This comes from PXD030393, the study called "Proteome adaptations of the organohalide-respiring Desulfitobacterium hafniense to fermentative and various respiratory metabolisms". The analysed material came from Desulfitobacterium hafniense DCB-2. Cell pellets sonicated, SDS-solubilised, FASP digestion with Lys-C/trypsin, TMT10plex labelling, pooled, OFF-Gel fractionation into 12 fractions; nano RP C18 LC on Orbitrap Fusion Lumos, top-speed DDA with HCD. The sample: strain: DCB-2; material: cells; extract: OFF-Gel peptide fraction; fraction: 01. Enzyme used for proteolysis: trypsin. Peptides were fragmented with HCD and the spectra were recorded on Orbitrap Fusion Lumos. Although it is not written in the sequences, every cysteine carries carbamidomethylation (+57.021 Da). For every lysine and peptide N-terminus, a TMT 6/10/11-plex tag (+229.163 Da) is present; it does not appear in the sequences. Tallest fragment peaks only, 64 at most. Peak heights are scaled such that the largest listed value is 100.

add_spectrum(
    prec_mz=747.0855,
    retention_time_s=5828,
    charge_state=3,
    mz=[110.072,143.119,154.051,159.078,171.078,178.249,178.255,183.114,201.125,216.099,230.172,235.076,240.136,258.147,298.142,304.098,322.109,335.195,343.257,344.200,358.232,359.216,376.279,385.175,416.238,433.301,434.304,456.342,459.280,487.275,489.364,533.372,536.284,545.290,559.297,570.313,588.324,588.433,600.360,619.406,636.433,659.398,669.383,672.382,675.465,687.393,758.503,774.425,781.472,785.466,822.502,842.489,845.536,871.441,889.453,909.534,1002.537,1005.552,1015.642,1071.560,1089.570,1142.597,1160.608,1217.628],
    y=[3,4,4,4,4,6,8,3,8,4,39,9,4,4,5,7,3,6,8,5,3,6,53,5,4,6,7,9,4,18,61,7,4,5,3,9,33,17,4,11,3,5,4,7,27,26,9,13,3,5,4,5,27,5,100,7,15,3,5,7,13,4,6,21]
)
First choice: EGATVSDISAGISM(+15.99)SVIK 99%
Modifications: oxidation on M14
Molecular formula: C90[13C]8H169N21[15N]2O33S
Monoisotopic mass: 2238.2183 Da
Mass error: +7.3 ppm
Intensity explained: 80%
Bond coverage: 17 of 17
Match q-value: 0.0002
Taxon: Desulfitobacterium hafniense
Interpreted peaks: 889.453 b7 | 489.364 y2 | 376.279 y1 | 230.172 intact tag | 588.324 b4 | 675.465 y4 | 845.536 y6-CH4SO | 687.393 b5 | 1217.628 b11 | 487.275 b3 | 588.433 y3 | 1002.537 b8 | 1089.570 b9 | 774.425 b6 | 570.313 b4-H2O | 758.503 y5-CH4SO | 235.076 int. SM(+15.99) | 201.125 int. TV | 1071.560 b9-H2O | 909.534 y6 | 304.098 int. SM(+15.99)S-H2O | 359.216 b1 | 1160.608 b10 | 1015.642 y8-CH4SO | 871.441 b7-H2O | 659.398 a5 | 1142.597 b10-H2O | 822.502 y5 | 416.238 b2 | 459.280 a3 | 669.383 b5-H2O | 159.078 int. SA | 216.099 int. SAG | 258.147 int. GIS | 240.136 int. GIS-H2O | 183.114 int. TV-H2O | 322.109 int. SM(+15.99)S